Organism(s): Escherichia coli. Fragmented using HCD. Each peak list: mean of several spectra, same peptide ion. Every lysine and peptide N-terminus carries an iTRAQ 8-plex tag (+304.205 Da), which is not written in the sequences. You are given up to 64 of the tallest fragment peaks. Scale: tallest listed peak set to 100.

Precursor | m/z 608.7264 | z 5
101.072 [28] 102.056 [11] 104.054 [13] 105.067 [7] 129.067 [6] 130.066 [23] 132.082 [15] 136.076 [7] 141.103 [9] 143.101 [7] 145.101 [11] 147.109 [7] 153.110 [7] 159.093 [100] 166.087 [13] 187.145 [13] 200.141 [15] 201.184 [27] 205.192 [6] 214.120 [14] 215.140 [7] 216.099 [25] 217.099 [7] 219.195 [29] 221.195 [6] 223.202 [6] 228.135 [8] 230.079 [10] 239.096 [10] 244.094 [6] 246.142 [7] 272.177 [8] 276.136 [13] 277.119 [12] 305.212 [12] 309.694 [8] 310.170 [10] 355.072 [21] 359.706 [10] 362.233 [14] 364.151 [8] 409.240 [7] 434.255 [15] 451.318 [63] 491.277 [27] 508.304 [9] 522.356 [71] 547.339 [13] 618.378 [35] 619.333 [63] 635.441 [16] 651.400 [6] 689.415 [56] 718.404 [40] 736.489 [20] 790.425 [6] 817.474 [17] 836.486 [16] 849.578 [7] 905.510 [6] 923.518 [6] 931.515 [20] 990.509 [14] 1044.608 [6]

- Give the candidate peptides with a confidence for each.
  GEQVVNIGSQDMNDNVWLTLAK
P(correct): 0.99

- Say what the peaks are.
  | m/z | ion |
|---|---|
| 101.072 | Q immonium |
| 102.056 | E immonium |
| 104.054 | M immonium |
| 159.093 | W immonium |
| 187.145 | internal LT-CO |
| 200.141 | internal QV-CO |
| 214.120 | internal VN |
| 215.140 | internal LT |
| 216.099 | internal SQ |
| 217.099 | internal SQ+i |
| 228.135 | internal QV |
| 230.079 | internal ND |
| 244.094 | internal QD |
| 305.212 | intact tag |
| 362.233 | b1 |
| 451.318 | y1 |
| 491.277 | b2 |
| 522.356 | y2 |
| 619.333 | b3 |
| 635.441 | y3 |
| 718.404 | b4 |
| 736.489 | y4 |
| 817.474 | b5 |
| 849.578 | y5 |
| 931.515 | b6 |
| 1044.608 | b7 |

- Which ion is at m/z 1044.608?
  m/z 1044.608 corresponds to b7, i.e. the first 7 residues (GEQVVNI), charge 1+.

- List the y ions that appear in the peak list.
  y1, y2, y3, y4 and y5.

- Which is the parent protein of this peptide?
  L-asparaginase 2 (ansB, P00805), residues 72 to 93.